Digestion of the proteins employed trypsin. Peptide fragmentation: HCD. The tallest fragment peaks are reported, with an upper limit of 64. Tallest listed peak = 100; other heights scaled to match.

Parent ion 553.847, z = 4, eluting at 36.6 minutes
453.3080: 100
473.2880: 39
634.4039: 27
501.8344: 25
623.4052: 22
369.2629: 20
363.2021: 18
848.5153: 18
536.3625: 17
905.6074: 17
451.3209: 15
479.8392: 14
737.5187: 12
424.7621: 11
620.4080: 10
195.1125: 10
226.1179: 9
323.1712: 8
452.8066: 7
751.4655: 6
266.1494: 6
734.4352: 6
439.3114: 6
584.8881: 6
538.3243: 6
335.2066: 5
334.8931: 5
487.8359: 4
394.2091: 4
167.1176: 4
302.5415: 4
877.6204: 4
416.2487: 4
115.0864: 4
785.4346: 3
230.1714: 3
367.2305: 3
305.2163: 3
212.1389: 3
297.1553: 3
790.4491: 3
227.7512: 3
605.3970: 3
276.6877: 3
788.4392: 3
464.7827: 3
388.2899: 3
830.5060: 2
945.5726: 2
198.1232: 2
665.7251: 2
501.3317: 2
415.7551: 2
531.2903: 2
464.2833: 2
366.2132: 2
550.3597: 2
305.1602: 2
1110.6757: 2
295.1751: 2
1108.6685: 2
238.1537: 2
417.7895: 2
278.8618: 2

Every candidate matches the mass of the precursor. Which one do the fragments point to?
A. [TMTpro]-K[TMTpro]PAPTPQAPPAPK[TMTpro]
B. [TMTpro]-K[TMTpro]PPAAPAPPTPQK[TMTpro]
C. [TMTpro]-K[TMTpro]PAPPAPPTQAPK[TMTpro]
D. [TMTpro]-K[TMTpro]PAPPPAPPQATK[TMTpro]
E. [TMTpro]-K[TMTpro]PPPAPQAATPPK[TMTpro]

[TMTpro]-K[TMTpro]PAPPPAPPQATK[TMTpro], option D.

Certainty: very high, 99%
Peak identities: 451.3209 -> y1 | 276.6877 -> y2^2 | 623.4052 -> y3 | 751.4655 -> y4 | 848.5153 -> y5 | 424.7621 -> y5^2 | 945.5726 -> y6 | 473.2880 -> y6^2 | 737.5187 -> b1 | 369.2629 -> b1^2 | 417.7895 -> b2^2 | 905.6074 -> b3 | 453.3080 -> b3^2 | 501.8344 -> b4^2 | 550.3597 -> b5^2 | 634.4039 -> b7^2 | 605.3970 -> y3-H2O | 734.4352 -> y4-NH3 | 367.2305 -> y4-H2O^2 | 830.5060 -> y5-H2O | 415.7551 -> y5-H2O^2 | 416.2487 -> y5-NH3^2 | 464.2833 -> y6-H2O^2 | 877.6204 -> a3 | 167.1176 -> int PP-CO | 195.1125 -> int PP | 198.1232 -> int PQ-CO | 226.1179 -> int PQ | 266.1494 -> int PAP | 297.1553 -> int PQA | 323.1712 -> int PPQ | 363.2021 -> int PAPP | 394.2091 -> int APPQ | 531.2903 -> int PAPPPA | 305.2163 -> intact tag | 464.7827 -> y6-H2O^2 isotope